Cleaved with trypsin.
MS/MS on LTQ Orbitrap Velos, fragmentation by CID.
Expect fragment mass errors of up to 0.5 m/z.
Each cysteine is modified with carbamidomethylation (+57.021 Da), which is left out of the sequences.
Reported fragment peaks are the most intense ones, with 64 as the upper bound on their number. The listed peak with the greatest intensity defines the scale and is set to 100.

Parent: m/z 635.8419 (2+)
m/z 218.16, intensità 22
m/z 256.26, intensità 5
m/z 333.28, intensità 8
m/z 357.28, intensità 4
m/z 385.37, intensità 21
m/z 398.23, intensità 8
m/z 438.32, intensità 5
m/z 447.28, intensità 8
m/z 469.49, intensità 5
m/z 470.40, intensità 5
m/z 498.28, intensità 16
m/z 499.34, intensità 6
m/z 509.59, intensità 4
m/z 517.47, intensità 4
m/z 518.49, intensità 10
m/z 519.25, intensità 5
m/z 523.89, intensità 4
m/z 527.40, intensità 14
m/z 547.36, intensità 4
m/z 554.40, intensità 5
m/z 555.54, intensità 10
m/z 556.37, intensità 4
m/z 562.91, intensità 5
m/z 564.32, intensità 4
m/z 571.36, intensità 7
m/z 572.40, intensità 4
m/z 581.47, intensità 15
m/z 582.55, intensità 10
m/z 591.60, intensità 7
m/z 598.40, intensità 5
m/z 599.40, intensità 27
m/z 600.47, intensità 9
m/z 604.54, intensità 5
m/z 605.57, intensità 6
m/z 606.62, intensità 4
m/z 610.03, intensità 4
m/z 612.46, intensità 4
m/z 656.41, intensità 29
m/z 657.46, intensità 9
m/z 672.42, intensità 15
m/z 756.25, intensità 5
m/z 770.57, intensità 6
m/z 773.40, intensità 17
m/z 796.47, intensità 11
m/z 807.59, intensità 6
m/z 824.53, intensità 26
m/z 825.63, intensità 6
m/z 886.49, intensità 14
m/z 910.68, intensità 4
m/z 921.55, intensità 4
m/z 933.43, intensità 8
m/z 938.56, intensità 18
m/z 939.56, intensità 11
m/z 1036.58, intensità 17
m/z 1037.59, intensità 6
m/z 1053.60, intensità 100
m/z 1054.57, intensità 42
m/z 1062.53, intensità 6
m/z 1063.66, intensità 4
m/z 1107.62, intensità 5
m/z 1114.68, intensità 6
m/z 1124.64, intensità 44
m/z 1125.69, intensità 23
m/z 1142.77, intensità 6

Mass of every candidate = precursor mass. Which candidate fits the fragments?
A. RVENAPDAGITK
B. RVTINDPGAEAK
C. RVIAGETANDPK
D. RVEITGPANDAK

D, sequence RVEITGPANDAK. Matching the b and y ions to the spectrum gives 9 for A, 12 for B, 4 for C and 20 for D.

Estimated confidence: very high, 99%
Fragment matches: b10 at 1053.60; b11 at 1124.64; b10 13C at 1054.57; b6 at 656.41; b5 at 599.40; b8 at 824.53; b11 13C at 1125.69; y2 at 218.16; b3 at 385.37; b9 at 938.56; b10-NH3 at 1036.58; y8 at 773.40; b4 at 498.28; y7 at 672.42; b5-H2O at 581.47; y9 at 886.49; b10^2 at 527.40; b9 13C at 939.56; y5 or b10-H2O^2 at 518.49; b6 13C at 657.46; b5 13C at 600.47; y4 at 447.28; y3 at 333.28; a5 at 571.36; y11 at 1114.68; b8 13C at 825.63; b4 13C at 499.34; b8-NH3 at 807.59; b10-NH3 13C at 1037.59; y6-NH3 at 598.40; b11-NH3 at 1107.62; b2 at 256.26; b9-NH3 at 921.55; a3 at 357.28